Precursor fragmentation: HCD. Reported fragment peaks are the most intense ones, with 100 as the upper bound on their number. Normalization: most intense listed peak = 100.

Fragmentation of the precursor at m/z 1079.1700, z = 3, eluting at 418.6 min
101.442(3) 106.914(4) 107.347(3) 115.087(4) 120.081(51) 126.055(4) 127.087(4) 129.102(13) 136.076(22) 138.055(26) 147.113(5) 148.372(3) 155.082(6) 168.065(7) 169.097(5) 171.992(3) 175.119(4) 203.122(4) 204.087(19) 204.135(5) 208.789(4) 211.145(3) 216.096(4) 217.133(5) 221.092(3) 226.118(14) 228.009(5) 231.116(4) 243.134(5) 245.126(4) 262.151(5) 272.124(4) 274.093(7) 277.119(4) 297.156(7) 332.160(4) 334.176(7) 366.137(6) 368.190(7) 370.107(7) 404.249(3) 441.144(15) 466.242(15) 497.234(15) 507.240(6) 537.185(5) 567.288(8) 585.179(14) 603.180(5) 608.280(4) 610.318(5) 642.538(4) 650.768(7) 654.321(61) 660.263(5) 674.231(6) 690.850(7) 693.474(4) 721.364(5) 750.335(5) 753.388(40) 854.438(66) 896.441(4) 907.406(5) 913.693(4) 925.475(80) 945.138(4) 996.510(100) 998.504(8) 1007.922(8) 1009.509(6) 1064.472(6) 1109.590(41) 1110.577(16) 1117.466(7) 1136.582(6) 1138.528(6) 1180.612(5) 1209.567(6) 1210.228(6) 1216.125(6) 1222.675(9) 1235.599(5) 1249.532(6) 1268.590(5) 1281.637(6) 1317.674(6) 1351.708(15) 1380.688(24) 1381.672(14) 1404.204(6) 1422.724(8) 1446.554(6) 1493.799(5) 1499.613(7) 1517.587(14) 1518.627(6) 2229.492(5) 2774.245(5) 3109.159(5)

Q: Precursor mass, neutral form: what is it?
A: Computed: 3234.488 Da. Method: (m/z − 1.00728) × 3.

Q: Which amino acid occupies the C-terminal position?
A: R, that is, arginine.

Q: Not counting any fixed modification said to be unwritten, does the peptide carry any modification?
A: No modification to report.

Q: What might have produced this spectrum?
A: EDENDAMADADRLAGPAAAELLAATVSTGFSR (90%)

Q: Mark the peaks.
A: imm F = 120.081, int(GP-CO) = 127.087, int(GP) = 155.082, int(PA) = 169.097, y1+ = 175.119, int(AGP) = 226.118, int(EL) = 243.134, y2-NH3+ = 245.126, y2+ = 262.151, int(AAE) = 272.124, int(AGPA) = 297.156, y7-H2O++ = 368.190, y4+ = 466.242, y5+ = 567.288, b5-H2O+ = 585.179, b5+ = 603.180, y6+ = 654.321, b6+ = 674.231, y7+ = 753.388, y8+ = 854.438, y9+ = 925.475, y10+ = 996.510, y11+ = 1109.590, y24++ = 1180.612, y25++ = 1216.125, y12+ = 1222.675, y26++ = 1281.637, y13+ = 1351.708, b13+ = 1446.554, y15+ = 1493.799, b14-H2O+ = 1499.613